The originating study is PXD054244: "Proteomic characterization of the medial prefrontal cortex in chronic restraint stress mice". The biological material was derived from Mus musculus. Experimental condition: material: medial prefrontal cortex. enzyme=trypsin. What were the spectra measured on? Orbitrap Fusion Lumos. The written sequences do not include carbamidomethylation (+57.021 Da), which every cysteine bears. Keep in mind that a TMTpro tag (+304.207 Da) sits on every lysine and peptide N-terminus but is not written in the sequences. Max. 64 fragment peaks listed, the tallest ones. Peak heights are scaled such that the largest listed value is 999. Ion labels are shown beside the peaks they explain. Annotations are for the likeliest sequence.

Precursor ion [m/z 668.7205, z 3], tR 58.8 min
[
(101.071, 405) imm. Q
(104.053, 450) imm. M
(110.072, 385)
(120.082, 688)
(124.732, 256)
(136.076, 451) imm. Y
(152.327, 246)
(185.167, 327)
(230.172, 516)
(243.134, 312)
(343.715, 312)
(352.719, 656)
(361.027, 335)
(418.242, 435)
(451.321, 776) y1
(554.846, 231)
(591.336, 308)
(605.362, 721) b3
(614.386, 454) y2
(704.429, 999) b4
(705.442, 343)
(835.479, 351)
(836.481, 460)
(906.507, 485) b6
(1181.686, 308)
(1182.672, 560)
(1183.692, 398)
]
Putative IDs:
#1 AQTVMALLEEYK, 99%
PTMs: only the fixed ones
Calculated monoisotopic mass: 2003.1258 Da
Precursor error: +6.9 ppm
Matched intensity: 39%
Backbone bonds with an ion: 5 of 11
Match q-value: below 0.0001
Taxon: Mus musculus
Precursor neutral mass: 2003.140 Da